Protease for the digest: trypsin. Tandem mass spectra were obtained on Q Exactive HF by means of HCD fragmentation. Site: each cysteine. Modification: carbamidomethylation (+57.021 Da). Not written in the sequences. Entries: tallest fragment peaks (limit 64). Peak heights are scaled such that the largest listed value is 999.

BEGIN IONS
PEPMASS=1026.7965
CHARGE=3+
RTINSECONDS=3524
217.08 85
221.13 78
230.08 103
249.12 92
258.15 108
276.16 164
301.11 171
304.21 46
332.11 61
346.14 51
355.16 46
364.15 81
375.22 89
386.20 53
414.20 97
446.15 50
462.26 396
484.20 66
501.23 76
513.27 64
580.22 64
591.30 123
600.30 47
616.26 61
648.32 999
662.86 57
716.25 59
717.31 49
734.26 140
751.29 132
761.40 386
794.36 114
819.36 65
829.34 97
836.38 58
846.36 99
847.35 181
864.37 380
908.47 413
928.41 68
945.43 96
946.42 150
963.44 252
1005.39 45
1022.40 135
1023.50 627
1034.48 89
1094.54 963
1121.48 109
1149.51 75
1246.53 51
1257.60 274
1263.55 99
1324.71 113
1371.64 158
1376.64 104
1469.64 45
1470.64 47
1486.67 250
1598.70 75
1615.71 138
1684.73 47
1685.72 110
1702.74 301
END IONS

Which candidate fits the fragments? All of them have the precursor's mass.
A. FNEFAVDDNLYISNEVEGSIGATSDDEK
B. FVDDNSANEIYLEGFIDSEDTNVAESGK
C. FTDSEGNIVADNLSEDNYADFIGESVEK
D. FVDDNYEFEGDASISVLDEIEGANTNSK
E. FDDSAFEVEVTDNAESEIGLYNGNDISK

Candidate C.

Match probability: 99%
Assignments:
217.08,int(TD)
221.13,a2
230.08,int(DN)
249.12,b2
258.15,y2-H2O
276.16,y2
301.11,int(EGN)
332.11,int(DSE)
346.14,b3-H2O
364.15,b3
375.22,y3
414.20,int(EGNI)
446.15,int(SEDN)
462.26,y4
580.22,b5
591.30,y5
648.32,y6
734.26,b7-NH3
751.29,b7
761.40,y7
836.38,a8
846.36,b8-H2O
847.35,b8-NH3
864.37,b8
908.47,y8
945.43,b9-H2O
946.42,b9-NH3
963.44,b9
1023.50,y9
1034.48,b10
1094.54,y10
1149.51,b11
1246.53,b12-NH3
1257.60,y11
1263.55,b12
1371.64,y12
1376.64,b13
1469.64,y13-NH3
1470.64,y13-NH3 13C
1486.67,y13
1598.70,y14-NH3
1615.71,y14
1684.73,y15-H2O
1685.72,y15-NH3
1702.74,y15